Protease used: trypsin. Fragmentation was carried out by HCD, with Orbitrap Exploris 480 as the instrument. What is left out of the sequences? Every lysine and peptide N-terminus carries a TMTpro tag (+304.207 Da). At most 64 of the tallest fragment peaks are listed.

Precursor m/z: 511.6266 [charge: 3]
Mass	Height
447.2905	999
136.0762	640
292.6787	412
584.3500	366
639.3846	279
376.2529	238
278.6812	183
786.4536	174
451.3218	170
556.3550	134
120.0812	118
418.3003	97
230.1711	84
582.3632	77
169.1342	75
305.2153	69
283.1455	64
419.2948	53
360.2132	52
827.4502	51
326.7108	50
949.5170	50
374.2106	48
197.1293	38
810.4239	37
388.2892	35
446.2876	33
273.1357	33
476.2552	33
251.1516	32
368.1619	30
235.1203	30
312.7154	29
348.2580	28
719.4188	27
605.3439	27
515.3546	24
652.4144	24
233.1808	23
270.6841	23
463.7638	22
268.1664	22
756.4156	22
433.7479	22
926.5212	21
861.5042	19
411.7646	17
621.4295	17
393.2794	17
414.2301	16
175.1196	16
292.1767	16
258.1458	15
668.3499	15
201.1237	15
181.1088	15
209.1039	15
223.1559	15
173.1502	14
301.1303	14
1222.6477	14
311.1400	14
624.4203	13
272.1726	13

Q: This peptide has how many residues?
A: The peptide has 8 residues.

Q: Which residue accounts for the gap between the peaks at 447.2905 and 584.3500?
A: A residue mass of 137.0589, that of histidine (H), matches the observed gap of 137.0595.

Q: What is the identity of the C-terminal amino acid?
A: K = lysine.

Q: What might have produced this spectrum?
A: AAHYFGMK (very high)

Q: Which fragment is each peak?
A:
b2: 447.29
immonium Y: 136.08
b3 2+: 292.68
b3: 584.35
y3: 639.38
b1: 376.25
y4: 786.45
y1: 451.32
a3: 556.36
immonium F: 120.08
y2: 582.36
whole tag: 305.22
int. YF-CO: 283.15
a2: 419.29
y5: 949.52
b4 2+: 374.21
int. HY-CO: 273.14
b6 2+: 476.26
int. YFG: 368.16
a1: 348.26
int. AH-CO: 181.11
int. AH: 209.10
int. HY: 301.13
int. YF: 311.14

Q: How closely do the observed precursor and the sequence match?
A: The calculated m/z comes out at 511.6228, for an error of +7.4 ppm.

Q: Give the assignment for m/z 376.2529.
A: That peak, m/z 376.2529, is b1: the first residue (A), charge 1+.

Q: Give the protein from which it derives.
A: Sphingosine-1-phosphate lyase 1 (Sgpl1, Q8R0X7), residues 248 to 255.

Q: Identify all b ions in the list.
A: b1, b2, b3, b4 and b6.